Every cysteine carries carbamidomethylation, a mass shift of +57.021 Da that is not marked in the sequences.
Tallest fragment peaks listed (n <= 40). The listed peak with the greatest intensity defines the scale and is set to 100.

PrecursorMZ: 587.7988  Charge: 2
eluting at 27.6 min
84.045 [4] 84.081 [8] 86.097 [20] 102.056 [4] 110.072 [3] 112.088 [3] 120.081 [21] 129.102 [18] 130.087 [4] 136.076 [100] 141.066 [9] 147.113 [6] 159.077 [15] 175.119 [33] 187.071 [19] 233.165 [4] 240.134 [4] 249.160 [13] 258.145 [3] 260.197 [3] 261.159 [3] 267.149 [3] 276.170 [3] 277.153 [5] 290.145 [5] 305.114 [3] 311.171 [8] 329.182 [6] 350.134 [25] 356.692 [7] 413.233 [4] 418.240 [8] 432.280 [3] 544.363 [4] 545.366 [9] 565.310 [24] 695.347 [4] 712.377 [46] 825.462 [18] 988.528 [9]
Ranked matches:
  GEYLFFKDR (prob. 99%)
Modifications: none
Elemental formula: C56H79N13O15
Calculated mass: 1173.5819 Da
Bond coverage: 7 of 8
Source protein: Stromelysin-2 (MMP10, P09238)
Position in protein: 303-311
Protein's organism: Homo sapiens
Residues whose order the peaks leave open: G1-E2
Assigned peaks: E-18 immonium at 84.05; K-17 immonium at 84.08; L/I immonium at 86.10; E immonium at 102.06; R-17 immonium at 112.09; F immonium at 120.08; Y immonium at 136.08; a2 at 159.08; y1 at 175.12; b2 at 187.07; int LF-28 at 233.17; int YL-28 at 249.16; int LF at 261.16; int FK at 276.17; int YL at 277.15; y2 at 290.15; b3 at 350.13; y5^2 at 356.69; y6^2 at 413.23; y3 at 418.24; y4 at 565.31; y5-17 at 695.35; y5 at 712.38; y6 at 825.46; y7 at 988.53

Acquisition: The sample originates from Homo sapiens. Recorded for this sample: material: lung tissue; clinical group: lung squamous cell carcinoma tumor; method: label-free LC-MS/MS, Q Exactive, basic reversed-phase fractionation; fraction: bRPLC fraction 07. Cleavage enzyme: trypsin. The spectra were recorded with HCD fragmentation.